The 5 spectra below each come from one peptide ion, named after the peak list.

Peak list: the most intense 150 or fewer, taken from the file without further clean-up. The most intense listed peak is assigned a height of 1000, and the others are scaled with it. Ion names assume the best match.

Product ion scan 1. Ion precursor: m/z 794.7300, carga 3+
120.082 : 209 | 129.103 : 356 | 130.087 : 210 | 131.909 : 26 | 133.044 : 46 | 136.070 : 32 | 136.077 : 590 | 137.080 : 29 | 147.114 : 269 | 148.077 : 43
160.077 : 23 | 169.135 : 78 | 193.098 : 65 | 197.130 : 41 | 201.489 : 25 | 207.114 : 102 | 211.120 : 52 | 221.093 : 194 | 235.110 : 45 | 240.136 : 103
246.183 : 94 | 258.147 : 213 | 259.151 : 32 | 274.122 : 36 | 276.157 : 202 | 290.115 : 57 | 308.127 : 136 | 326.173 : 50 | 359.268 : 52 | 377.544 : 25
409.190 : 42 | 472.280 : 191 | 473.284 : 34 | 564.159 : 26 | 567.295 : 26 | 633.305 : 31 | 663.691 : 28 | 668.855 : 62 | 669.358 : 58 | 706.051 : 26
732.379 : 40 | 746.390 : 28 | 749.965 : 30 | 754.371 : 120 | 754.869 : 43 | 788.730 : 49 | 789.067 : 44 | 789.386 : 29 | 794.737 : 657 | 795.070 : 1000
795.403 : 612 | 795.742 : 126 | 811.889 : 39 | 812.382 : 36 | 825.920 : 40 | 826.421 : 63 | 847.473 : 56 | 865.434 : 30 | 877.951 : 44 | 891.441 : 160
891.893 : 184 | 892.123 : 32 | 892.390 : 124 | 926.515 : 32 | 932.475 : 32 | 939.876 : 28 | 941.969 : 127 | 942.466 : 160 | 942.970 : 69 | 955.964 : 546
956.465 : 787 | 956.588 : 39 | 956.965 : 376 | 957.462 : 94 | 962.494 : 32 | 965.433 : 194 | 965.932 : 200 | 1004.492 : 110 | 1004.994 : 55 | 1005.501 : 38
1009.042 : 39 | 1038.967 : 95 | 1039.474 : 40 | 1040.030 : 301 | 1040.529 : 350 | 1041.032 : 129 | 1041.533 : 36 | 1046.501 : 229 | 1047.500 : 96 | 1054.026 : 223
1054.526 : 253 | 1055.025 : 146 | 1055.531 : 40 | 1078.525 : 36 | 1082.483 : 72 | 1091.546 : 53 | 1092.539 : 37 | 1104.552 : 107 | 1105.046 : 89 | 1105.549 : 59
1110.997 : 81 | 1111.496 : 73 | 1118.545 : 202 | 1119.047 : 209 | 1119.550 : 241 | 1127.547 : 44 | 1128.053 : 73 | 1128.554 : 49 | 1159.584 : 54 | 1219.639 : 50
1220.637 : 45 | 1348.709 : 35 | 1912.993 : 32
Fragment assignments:
p³⁺ M+1	795.070
b16²⁺ M+1	956.465
p³⁺	794.737
p³⁺ M+2	795.403
b16²⁺	955.964
b16²⁺ M+2	956.965
y1-H2O	129.103
y1	147.114
b18²⁺ M+1	1054.526
b19²⁺ M+2	1119.550
b9	1046.501
b18²⁺	1054.026
y2-H2O	258.147
y1-NH3	130.087
immonium F	120.082
b19²⁺ M+1	1119.047
y2	276.157
b19²⁺	1118.545
y4	472.280
b15²⁺	891.441
b18²⁺ M+2	1055.025
p³⁺ M+3	795.742
b17²⁺	1004.492
b9 M+1	1047.500
b16²⁺ M+3	957.462
b14²⁺ M+1	826.421
y11²⁺	668.855
y11²⁺ M+1	669.358
b17²⁺ M+1	1004.994
b10	1159.584
b2-NH3	211.120
int EPV	326.173
p-H2O³⁺	788.730
p-H2O³⁺ M+1	789.067
b18²⁺ M+3	1055.531
b14²⁺	825.920
b17²⁺ M+2	1005.501
y4 M+1	473.284
y2-H2O M+1	259.151
b5	633.305
b6	746.390
Proposed sequence: ARFEELNADLFRSTMEPVEK
Confidence in the match: almost certain
Matched intensity: 60%

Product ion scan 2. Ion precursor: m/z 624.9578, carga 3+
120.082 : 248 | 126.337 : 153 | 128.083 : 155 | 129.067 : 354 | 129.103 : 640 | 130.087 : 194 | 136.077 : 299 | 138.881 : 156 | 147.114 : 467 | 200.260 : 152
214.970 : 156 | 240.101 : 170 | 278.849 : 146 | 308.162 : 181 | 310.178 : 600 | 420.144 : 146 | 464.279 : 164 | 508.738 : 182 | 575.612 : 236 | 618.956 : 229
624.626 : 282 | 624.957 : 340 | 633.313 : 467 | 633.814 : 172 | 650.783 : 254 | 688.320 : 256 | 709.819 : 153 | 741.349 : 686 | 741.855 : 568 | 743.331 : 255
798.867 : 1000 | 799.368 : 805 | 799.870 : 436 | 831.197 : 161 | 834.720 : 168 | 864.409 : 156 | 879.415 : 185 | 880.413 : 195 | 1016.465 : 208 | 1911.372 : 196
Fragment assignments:
y1-H2O	129.103
y2	310.178
y1	147.114
immonium Y	136.077
y11-H2O²⁺	743.331
immonium F	120.082
p-H2O³⁺	618.956
y7	1016.465
y6 M+1	880.413
y1-NH3	130.087
y6	879.415
y7²⁺	508.738
b2-NH3	240.101
Proposed sequence: QQLETEQHYC[Carbamidomethyl]FVYK
Confidence in the match: highly likely
Matched intensity: 32%

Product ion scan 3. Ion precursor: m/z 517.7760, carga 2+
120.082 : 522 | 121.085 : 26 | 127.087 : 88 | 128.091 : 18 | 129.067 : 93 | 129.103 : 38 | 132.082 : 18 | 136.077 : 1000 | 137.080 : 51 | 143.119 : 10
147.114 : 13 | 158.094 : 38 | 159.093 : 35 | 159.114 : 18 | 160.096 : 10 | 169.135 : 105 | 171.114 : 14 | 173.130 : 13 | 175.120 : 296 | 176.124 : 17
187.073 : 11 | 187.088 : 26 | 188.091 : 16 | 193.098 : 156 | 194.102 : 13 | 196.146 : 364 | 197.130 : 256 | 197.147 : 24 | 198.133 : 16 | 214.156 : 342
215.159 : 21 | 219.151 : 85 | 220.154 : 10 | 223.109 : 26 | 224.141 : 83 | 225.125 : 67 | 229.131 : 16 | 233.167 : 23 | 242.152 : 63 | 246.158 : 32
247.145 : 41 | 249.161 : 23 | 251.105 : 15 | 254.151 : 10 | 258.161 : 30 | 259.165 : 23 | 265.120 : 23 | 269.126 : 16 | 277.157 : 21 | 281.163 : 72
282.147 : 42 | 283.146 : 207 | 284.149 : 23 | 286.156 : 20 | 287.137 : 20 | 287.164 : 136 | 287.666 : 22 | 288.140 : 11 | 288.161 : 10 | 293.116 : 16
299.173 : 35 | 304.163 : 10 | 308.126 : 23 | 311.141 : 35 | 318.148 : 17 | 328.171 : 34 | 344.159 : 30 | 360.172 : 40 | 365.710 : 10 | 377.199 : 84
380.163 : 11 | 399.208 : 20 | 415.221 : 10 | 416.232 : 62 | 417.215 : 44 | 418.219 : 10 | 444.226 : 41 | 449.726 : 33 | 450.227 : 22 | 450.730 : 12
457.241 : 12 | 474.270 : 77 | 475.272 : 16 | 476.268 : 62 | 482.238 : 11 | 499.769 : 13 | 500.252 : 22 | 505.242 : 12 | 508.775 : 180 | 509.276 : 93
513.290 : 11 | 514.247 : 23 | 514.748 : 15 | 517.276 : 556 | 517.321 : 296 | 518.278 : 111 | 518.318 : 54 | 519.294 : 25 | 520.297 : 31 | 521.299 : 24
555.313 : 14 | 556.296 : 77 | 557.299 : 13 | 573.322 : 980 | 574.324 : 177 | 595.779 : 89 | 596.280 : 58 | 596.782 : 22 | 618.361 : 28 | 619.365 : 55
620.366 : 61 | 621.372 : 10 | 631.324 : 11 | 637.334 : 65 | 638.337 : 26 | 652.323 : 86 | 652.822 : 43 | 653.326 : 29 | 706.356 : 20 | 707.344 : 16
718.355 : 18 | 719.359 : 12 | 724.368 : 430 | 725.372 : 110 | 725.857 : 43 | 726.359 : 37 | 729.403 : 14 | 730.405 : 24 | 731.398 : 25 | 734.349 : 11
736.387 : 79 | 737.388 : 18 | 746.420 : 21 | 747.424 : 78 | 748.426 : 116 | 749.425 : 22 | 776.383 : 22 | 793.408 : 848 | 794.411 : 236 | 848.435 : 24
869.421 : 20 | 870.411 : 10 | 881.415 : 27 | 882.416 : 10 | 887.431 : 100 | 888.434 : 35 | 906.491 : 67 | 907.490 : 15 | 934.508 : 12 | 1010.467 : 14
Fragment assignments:
immonium Y	136.077
y5	573.322
y7	793.408
a2	214.156
y1	175.120
int PV	197.130
y7 M+1	794.411
p-H2O²⁺	508.775
y5 M+1	574.324
y5²⁺	287.164
int PV-CO	169.135
p-H2O²⁺ M+1	509.276
y3	377.199
b2-H2O	224.141
y6	736.387
y5-NH3	556.296
b3-H2O	281.163
b2-NH3	225.125
y8	906.491
b2	242.152
y4	476.268
immonium Y M+1	137.080
int GYPV	417.215
b3-NH3	282.147
b4-H2O	444.226
y3-NH3	360.172
y1-NH3	158.094
b3	299.173
int PVM	328.171
y2	246.158
y7-NH3	776.383
y5²⁺ M+1	287.666
a2 M+1	215.159
int PVMA	399.208
y6 M+1	737.388
y1 M+1	176.124
int GYP	318.148
y2-NH3	229.131
int PV M+1	198.133
y8 M+1	907.490
int IG	171.114
y5-NH3 M+1	557.299
int IG-CO	143.119
int GYPV M+1	418.219
Proposed sequence: QIGYPVMAR
Confidence in the match: almost certain
Matched intensity: 51%

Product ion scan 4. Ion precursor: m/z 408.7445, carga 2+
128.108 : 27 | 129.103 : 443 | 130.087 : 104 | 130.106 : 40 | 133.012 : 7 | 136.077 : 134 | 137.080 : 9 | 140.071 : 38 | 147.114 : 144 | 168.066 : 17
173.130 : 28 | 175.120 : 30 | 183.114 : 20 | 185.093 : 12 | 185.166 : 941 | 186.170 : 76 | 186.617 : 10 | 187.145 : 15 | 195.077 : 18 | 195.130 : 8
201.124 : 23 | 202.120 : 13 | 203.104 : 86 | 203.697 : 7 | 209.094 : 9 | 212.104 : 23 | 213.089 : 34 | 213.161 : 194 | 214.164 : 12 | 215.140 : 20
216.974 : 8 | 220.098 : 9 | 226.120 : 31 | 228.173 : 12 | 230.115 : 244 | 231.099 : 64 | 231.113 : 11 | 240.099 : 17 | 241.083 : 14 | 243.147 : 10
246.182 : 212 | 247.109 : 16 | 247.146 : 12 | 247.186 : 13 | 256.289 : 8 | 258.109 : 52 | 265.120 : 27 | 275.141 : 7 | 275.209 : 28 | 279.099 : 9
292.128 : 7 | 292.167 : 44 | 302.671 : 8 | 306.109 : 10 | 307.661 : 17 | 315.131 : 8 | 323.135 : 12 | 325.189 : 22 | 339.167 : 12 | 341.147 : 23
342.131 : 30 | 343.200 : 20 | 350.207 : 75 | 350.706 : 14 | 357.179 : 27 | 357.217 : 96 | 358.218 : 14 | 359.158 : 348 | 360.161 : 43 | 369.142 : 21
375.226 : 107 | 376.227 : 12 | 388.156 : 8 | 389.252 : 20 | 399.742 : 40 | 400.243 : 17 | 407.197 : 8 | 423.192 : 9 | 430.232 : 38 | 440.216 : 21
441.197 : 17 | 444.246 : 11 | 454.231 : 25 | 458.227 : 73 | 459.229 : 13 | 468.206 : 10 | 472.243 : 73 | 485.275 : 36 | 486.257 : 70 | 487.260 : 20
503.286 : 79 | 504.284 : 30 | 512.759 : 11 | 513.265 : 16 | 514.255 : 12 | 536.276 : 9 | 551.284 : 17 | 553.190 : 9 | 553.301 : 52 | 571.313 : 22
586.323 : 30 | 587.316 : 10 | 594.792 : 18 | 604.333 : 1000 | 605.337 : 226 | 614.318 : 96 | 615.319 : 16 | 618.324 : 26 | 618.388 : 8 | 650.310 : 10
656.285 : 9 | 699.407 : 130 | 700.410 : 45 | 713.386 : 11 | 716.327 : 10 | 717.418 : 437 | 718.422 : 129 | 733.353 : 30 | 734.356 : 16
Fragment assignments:
y5	604.333
a2	185.166
y1-H2O	129.103
y6	717.418
int TQE	359.158
int TQ	230.115
y5 M+1	605.337
y2	246.182
b2	213.161
y1	147.114
y6-H2O	699.407
y6 M+1	718.422
y3	375.226
y1-NH3	130.087
y3-H2O	357.217
y4	503.286
a2 M+1	186.170
y6-H2O²⁺	350.207
int TQEV	458.227
int LTQE	472.243
y4-NH3	486.257
b5-H2O	553.301
int QE	258.109
y6-H2O M+1	700.410
int TQE M+1	360.161
p-H2O²⁺	399.742
y1-H2O M+1	130.106
y4-H2O	485.275
y4 M+1	504.284
y5-H2O	586.323
int QEV	357.179
int TQ-H2O	212.104
int TQE-H2O	341.147
int LTQ-H2O	325.189
b5	571.313
int LT	215.140
int LTQ	343.200
y4-NH3 M+1	487.260
p-H2O²⁺ M+1	400.243
int QE-H2O	240.099
int LT-CO	187.145
y6-H2O²⁺ M+1	350.706
y3-H2O M+1	358.218
y2 M+1	247.186
int TQEV M+1	459.229
int TQ-CO	202.120
y3 M+1	376.227
int QEV-H2O	339.167
b2 M+1	214.164
y2-H2O	228.173
y5²⁺	302.671
Proposed sequence: VLTQEVK
Confidence in the match: almost certain
Matched intensity: 81%

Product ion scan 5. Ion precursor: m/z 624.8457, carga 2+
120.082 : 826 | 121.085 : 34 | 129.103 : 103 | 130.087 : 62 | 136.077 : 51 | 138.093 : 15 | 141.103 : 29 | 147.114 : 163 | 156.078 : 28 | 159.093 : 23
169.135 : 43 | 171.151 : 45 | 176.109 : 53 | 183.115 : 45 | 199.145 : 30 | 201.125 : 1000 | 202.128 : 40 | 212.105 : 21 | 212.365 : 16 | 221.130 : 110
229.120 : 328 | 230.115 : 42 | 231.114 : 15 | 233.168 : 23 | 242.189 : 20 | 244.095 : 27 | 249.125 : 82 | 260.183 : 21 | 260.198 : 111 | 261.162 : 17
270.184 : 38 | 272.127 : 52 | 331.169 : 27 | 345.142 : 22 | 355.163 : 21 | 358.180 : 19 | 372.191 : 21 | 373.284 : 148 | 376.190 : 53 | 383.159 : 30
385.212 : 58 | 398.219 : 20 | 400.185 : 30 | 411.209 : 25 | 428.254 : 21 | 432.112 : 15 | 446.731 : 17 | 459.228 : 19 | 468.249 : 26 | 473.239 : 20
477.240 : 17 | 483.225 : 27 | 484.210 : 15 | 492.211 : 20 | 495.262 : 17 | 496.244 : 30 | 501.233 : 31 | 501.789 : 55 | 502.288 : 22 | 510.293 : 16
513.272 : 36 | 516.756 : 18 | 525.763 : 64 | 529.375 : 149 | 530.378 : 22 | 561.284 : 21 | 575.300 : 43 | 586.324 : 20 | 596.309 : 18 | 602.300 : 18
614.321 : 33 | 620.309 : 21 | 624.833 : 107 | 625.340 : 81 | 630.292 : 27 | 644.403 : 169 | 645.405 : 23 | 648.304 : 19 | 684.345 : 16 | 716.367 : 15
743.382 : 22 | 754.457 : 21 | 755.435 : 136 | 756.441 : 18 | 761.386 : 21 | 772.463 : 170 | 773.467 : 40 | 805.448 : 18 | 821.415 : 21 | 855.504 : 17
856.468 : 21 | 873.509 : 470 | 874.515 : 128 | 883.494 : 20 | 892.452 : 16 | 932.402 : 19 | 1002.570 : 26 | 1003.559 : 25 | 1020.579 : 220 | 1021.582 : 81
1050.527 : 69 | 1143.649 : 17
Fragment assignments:
a2	201.125
immonium F	120.082
y8	873.509
b2	229.120
y9	1020.579
y7	772.463
y6	644.403
y1	147.114
y5	529.375
y3	373.284
y7-NH3	755.435
y8 M+1	874.515
y2	260.198
int FT-CO	221.130
y1-H2O	129.103
int FT	249.125
y9 M+1	1021.582
y1-NH3	130.087
int DGVL	385.212
y9-H2O²⁺	501.789
b3	376.190
int DGV	272.127
int TQ	230.115
a2 M+1	202.128
y7 M+1	773.467
int GVL	270.184
immonium F M+1	121.085
int QDGV	400.185
int QD	244.095
y9-H2O	1002.570
y9-NH3	1003.559
int LF-CO	233.168
y6 M+1	645.405
int TQD	345.142
y9-H2O²⁺ M+1	502.288
y5 M+1	530.378
y7-H2O	754.457
int TQ-H2O	212.105
y8-H2O²⁺	428.254
y2-H2O	242.189
int FTQD	492.211
b4-H2O	459.228
b3-H2O	358.180
y7-NH3 M+1	756.441
b4	477.240
y8-H2O	855.504
int LF	261.162
int FT-H2O	231.114
Proposed sequence: DLFTQDGVLLK
Confidence in the match: almost certain
Matched intensity: 77%

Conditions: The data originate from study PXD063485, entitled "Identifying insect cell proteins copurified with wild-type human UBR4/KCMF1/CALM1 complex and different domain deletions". Taxon: Trichoplusia ni. The sample: strain: High Five cells; material: purified recombinant human UBR4/KCMF1/CALM1 complex with copurified insect proteins; extract: HisTrap affinity and size-exclusion purification. For digestion, trypsin was used. Which instrument and fragmentation? Orbitrap Exploris 480 and HCD.